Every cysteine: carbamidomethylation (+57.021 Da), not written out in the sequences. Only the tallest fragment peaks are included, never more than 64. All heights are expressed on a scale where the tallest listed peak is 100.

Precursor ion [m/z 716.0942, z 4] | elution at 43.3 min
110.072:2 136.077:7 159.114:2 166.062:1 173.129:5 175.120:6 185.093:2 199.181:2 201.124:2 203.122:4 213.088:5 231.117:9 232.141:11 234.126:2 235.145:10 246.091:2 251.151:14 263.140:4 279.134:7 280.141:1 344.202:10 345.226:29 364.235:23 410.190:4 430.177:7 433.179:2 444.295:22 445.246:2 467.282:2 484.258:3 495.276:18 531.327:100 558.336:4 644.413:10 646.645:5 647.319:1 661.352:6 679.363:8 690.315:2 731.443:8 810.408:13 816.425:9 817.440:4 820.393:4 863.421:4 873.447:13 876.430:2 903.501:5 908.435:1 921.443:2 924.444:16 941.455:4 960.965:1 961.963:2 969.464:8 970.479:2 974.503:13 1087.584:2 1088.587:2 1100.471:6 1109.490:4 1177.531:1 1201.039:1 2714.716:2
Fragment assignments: 175.120 -> y1 +R | 232.141 -> y2 +G | 345.226 -> y3 +I | 444.295 -> y4 +V | 531.327 -> y5 +S | 644.413 -> y6 +I | 731.443 -> y7 +S | 903.501 -> y9 +GD | 863.421 -> y16 2+ | 969.464 -> y18 2+ +PD | 646.645 -> y18 3+ | 251.151 -> b2 +IH | 364.235 -> b3 +L | 495.276 -> b4 +M | 679.363 -> b6 +PS | 810.408 -> b7 +M | 924.444 -> b8 +N | 1109.490 -> b20 2+ | 661.352 -> b6-H2O | 1100.471 -> b20-H2O 2+ | 467.282 -> a4 | 173.129 -> int SI-CO | 185.093 -> int PS | 201.124 -> int SI | 213.088 -> int PD | 246.091 -> int MN | 430.177 -> int PSMN | 690.315 -> int PDGYEK | 110.072 -> imm. H | 136.077 -> imm. Y
Likeliest peptide: IHLMPSMNPDGYEKSQ[Deamidated]EGDSISVIGR
Confidence: 99%
Chemical formula: C121H193N33O43S2
Error: +3.7 ppm
Intensity explained: 72%
Precursor neutral mass: 2860.348 Da
Residues whose order the peaks leave open: I1-H2, P5-S6, P9-D10, G11-E17, G18-D19

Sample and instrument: Species sampled: Homo sapiens. The proteins had been digested by trypsin. Fragmented by HCD.